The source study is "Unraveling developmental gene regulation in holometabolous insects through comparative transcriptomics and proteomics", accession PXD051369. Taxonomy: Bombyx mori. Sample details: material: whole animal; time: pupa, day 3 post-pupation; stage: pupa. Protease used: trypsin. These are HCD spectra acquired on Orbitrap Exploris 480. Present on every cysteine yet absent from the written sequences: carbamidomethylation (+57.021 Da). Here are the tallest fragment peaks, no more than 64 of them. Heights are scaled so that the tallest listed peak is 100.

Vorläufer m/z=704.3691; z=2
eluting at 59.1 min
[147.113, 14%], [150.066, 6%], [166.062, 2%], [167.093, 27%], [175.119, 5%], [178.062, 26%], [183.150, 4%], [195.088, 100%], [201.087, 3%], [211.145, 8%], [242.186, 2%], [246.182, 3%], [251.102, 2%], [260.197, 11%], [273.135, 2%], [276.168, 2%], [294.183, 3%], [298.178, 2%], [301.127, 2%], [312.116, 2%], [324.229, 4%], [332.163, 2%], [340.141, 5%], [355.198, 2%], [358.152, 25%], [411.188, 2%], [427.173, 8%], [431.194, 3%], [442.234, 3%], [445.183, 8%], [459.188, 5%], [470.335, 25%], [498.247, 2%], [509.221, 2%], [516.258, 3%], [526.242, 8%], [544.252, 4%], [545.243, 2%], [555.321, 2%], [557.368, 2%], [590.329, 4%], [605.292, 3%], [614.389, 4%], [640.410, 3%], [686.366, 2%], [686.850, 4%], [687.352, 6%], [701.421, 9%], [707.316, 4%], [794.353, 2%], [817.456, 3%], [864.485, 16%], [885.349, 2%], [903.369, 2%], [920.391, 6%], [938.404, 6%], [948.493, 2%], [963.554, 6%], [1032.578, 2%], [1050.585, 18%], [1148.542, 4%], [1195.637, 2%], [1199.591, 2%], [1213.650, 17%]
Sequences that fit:
  GHYSVYSGSPLIK (very strong)
Mods: none
Molecular formula: C65H98N16O19
Calculated mass: 1406.7194 Da
Mass error: +3.0 ppm
Share of listed intensity explained: 78%
Cleavages seen: 10 of 12
Protein match: Odorant binding protein (fmxg11J9, C0SQ82)
Location: 118-130
Organism: Bombyx mori
Precursor neutral mass: 1406.724 Da
Marked peaks:
b2 195.088
a2 167.093
b3 358.152
y4 470.335
y10 1050.585
y11 1213.650
y8 864.485
y1 147.113
y2 260.197
y7 701.421
PL internal 211.145
b5-H2O 526.242
b4-H2O 427.173
b4 445.183
y9 963.554
b9 938.404
b9-H2O 920.391
b3-H2O 340.141
b5 544.252
y6 614.389
b11 1148.542
PL-CO internal 183.150
PLI internal 324.229
b6 707.316
a5 516.258
y5 557.368
y11-H2O 1195.637
YS internal 251.102
y2-H2O 242.186
b10-H2O++ 509.221
y10-H2O 1032.578
HY internal 301.127
GSPL internal 355.198
SPL internal 298.178
b7 794.353
HY-CO internal 273.135